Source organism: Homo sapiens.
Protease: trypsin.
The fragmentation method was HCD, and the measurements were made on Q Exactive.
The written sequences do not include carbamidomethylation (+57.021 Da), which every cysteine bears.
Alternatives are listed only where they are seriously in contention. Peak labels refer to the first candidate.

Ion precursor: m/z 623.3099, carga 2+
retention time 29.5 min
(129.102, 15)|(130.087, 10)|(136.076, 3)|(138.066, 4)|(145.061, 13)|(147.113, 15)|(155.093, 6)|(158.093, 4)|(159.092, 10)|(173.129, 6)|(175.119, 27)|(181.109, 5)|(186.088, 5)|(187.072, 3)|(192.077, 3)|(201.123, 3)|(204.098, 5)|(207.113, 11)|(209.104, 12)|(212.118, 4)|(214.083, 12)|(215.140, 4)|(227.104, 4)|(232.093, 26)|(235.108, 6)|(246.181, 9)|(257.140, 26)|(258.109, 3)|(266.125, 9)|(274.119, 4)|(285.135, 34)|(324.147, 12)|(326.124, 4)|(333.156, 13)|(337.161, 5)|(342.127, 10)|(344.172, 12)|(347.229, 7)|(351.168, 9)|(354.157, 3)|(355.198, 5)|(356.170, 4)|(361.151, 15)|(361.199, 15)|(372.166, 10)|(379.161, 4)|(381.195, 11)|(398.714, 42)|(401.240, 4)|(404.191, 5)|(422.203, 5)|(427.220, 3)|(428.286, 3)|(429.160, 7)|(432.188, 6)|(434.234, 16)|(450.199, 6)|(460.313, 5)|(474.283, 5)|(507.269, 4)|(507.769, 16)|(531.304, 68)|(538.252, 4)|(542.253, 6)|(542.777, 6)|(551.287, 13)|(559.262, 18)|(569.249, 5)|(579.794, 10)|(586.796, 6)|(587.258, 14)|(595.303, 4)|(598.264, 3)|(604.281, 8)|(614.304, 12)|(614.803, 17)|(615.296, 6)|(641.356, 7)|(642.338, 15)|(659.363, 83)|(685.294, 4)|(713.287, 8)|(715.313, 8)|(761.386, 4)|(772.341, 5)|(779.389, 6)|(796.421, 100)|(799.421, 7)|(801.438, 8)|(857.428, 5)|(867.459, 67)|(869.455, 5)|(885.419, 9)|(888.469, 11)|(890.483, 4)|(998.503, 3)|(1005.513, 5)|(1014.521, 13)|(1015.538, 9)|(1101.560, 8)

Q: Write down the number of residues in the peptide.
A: Number of residues: 11.

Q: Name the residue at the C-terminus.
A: It is arginine (R).

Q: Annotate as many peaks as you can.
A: 175.119 is y_1 +R | 361.199 is y_2 +W | 474.283 is y_3 +L | 531.304 is y_4 +G | 659.363 is y_5 +Q | 796.421 is y_6 +H | 398.714 is y_6^2 | 867.459 is y_7 +A | 434.234 is y_7^2 | 1014.521 is y_8 +F | 507.769 is y_8^2 | 1101.560 is y_9 +S | 551.287 is y_9^2 | 579.794 is y_10^2 +G | 145.061 is b_2 +SG | 232.093 is b_3 +S | 379.161 is b_4 +F | 450.199 is b_5 +A | 587.258 is b_6 +H | 715.313 is b_7 +Q | 772.341 is b_8 +G | 885.419 is b_9 +L | 158.093 is y_1-17 | 344.172 is y_2-17 | 642.338 is y_5-17 | 779.389 is y_6-17 | 214.083 is b_3-18 | 361.151 is b_4-18 | 432.188 is b_5-18 | 569.249 is b_6-18 | 204.098 is a_3 | 351.168 is a_4 | 422.203 is a_5 | 559.262 is a_6 | 857.428 is a_9 | 614.304 is prec-18^2 | 614.803 is prec-17^2 | 181.109 is AH-28 internal | 186.088 is QG internal | 207.113 is SF-28 internal | 209.104 is AH internal | 235.108 is SF internal | 266.125 is HQ internal | 337.161 is AHQ internal | 356.170 is FAH internal | 159.092 is immonium W

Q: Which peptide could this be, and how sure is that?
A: SGSFAHQGLWR
Match probability: 99%